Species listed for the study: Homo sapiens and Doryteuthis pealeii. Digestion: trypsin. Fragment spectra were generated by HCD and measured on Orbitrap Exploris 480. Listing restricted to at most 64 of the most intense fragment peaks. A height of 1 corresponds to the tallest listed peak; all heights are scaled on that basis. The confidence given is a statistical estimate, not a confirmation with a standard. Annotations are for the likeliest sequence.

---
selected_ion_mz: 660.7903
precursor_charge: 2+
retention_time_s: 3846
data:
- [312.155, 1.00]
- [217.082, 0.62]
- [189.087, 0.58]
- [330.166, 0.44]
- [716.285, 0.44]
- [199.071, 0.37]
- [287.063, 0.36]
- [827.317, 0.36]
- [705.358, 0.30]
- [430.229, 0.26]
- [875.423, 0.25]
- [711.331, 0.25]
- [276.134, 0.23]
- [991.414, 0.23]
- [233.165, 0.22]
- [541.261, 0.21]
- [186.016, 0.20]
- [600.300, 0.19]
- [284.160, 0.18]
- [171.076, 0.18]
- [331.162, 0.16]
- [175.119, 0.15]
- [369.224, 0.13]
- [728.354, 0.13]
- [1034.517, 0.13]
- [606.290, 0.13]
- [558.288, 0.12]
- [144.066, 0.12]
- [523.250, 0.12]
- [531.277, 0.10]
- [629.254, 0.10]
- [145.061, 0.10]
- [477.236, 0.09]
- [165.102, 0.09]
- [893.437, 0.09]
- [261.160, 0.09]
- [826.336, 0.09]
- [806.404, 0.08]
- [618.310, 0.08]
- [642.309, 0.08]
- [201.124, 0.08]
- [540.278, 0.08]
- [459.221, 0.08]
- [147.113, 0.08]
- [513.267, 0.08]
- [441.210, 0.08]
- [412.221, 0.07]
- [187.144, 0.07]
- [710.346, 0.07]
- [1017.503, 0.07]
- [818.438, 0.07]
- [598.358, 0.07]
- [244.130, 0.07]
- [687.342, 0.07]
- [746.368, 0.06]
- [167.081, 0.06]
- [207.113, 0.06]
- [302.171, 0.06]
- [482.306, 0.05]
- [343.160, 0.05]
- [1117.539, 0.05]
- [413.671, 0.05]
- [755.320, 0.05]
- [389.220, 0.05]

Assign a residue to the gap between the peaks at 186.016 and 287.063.
The match is threonine (T): gap 101.047, residue mass 101.048.

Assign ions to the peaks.
y1 (186.016); y2 (287.063); y5 (629.254); y6 (716.285); y8 (991.414); b2 (217.082); b3 (330.166); b4 (477.236); b9 (1034.517); y5-H3PO4 (531.277); y6-H3PO4 (618.310); y7-H3PO4 (746.368); y7-H2O (826.336); y7-NH3 (827.317); y7-H2O(2+) (413.671); y8-H3PO4 (893.437); b2-H2O (199.071); b3-H2O (312.155); b4-H2O (459.221); a2 (189.087); a3 (302.171); internal-VT (201.124); internal-LF-CO (233.165); internal-DK (244.130); internal-LF (261.160); internal-FQ (276.134); internal-SDK (331.162); internal-LFQ (389.220); internal-SDKV (430.229)

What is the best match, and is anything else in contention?
DTLFQSDKVTS(+79.97) (high) or DTLFQSDKVT(+79.97)S (very low)
The peaks do not settle the modification site.

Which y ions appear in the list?
y1, y2, y5, y6 and y8.

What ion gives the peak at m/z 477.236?
The annotation at m/z 477.236 is b4, which stands for the first 4 residues (DTLF), charge 1+.

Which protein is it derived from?
Neurofilament protein (NF220, Q25388, Doryteuthis pealeii), residues 654 to 664.